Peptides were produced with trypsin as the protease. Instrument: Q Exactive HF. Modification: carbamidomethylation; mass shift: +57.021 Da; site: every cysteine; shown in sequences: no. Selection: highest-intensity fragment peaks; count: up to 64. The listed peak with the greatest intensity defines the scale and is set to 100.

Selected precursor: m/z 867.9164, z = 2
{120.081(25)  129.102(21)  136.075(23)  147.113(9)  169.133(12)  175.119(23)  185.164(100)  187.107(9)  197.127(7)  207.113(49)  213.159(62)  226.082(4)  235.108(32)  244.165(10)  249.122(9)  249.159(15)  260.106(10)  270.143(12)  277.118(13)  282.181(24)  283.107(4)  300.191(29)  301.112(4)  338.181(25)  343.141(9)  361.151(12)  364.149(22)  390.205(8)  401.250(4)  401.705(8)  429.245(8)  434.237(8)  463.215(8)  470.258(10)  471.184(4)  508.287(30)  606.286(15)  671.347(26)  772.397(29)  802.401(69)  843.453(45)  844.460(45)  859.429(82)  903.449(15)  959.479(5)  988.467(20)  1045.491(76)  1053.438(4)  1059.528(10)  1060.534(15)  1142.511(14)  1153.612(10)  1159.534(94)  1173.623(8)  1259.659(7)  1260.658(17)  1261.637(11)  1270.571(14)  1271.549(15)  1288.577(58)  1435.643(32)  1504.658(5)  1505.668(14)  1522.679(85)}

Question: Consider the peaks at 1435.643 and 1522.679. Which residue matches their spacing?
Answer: They sit 87.036 apart, and that matches serine (S) (residue mass 87.032).

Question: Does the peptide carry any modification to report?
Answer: No, none.

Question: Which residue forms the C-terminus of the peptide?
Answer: The residue is arginine (R).

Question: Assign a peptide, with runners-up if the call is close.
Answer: IVSFENGESTYGLYR
Confidence: 0.99
Next best: none

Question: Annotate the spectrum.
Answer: 120.081 = imm F | 136.075 = imm Y | 175.119 = y1 | 185.164 = a2 | 187.107 = internal VS | 207.113 = internal SF-CO | 213.159 = b2 | 235.108 = internal SF | 249.122 = internal FE-CO | 277.118 = internal FE | 282.181 = b3-H2O | 300.191 = b3 | 301.112 = internal ENG | 338.181 = y2 | 364.149 = internal SFE | 429.245 = b4-H2O | 434.237 = y3-NH3 | 463.215 = internal VSFE | 508.287 = y4 | 671.347 = y5 | 772.397 = y6 | 859.429 = y7 | 988.467 = y8 | 1045.491 = y9 | 1142.511 = y10-NH3 | 1159.534 = y10 | 1270.571 = y11-H2O | 1271.549 = y11-NH3 | 1288.577 = y11 | 1435.643 = y12 | 1504.658 = y13-H2O | 1522.679 = y13

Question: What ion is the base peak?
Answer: Ion: a2. m/z: 185.164. Corresponds to the first 2 residues (IV), charge 1+, minus CO.

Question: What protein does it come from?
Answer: 6-phosphogluconolactonase (100119366, A0A7M7G857), residues 72 to 86.

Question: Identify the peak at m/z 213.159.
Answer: The m/z 213.159 peak is b2, meaning the first 2 residues (IV), charge 1+.

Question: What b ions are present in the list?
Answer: b2 and b3.